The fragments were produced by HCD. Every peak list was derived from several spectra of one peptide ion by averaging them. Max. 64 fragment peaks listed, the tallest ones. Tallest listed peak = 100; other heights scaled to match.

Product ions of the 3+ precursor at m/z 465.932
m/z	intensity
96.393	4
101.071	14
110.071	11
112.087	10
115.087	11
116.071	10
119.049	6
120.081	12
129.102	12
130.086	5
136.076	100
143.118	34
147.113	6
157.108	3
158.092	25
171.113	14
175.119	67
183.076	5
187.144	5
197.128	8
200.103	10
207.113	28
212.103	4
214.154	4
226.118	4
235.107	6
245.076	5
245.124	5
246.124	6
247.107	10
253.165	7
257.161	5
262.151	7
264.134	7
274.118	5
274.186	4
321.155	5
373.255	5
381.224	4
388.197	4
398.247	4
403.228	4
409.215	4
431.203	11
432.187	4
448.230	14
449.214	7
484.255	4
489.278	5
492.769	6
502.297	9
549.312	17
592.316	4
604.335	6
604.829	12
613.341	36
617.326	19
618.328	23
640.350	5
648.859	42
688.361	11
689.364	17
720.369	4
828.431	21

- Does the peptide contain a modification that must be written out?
  None.

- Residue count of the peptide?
  It contains 12 residues.

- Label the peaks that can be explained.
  {"175.119": "y1", "262.151": "y2", "489.278": "y4", "828.431": "y7", "492.769": "y8(2+)", "549.312": "y9(2+)", "613.341": "y10(2+)", "648.859": "y11(2+)", "171.113": "b2", "157.108": "y1-H2O", "158.092": "y1-NH3", "245.124": "y2-NH3", "484.255": "y8-NH3(2+)", "604.335": "y10-H2O(2+)", "604.829": "y10-NH3(2+)", "640.350": "y11-NH3(2+)", "381.224": "b7-H2O(2+)", "143.118": "a2", "200.103": "internal-AQ", "212.103": "internal-PN", "398.247": "internal-QLR", "101.071": "Q immonium", "112.087": "R-NH3 immonium"}

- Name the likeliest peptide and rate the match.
  VAQLRPNQNISR
Certainty: high